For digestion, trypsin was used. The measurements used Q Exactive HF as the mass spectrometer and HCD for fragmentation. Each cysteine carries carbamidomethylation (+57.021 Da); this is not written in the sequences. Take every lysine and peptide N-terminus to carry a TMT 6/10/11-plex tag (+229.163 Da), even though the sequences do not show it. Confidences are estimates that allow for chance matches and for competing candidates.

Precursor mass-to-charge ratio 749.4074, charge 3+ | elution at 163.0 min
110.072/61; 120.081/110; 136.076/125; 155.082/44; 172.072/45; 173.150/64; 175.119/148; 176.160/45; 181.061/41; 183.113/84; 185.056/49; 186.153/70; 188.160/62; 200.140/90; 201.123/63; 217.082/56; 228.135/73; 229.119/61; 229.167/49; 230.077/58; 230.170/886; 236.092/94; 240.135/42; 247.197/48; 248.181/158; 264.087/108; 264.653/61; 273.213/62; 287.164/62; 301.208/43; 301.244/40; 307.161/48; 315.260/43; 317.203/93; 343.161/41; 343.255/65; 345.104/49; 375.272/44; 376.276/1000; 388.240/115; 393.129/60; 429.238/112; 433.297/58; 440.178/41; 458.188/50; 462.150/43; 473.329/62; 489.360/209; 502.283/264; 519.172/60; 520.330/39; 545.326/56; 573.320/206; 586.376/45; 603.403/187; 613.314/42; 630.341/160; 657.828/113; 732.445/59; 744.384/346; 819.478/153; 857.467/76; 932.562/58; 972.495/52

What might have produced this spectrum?
1. SANAGNLDDNLLSENIK [99%]

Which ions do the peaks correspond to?
internal-GN 172.072
internal-LS-H2O 183.113
internal-NL-CO 200.140
internal-LS 201.123
internal-SE 217.082
internal-NL 228.135
internal-LD 229.119
internal-DN 230.077
whole tag 230.170
b1 317.203
internal-NLD 343.161
internal-DDN 345.104
y1 376.276
b2 388.240
internal-NLDD 458.188
y2 489.360
b3 502.283
a4 545.326
b4 573.320
y3-NH3 586.376
y3 603.403
b5-NH3 613.314
b5 630.341
y4 732.445
b6 744.384
y5 819.478
b7 857.467
y6 932.562
b8 972.495

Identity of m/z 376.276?
The ion at m/z 376.276 is y1, corresponding to the last residue (K), charge 1+.

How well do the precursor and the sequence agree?
Since the calculated m/z is 749.4058, the error works out to +2.1 ppm.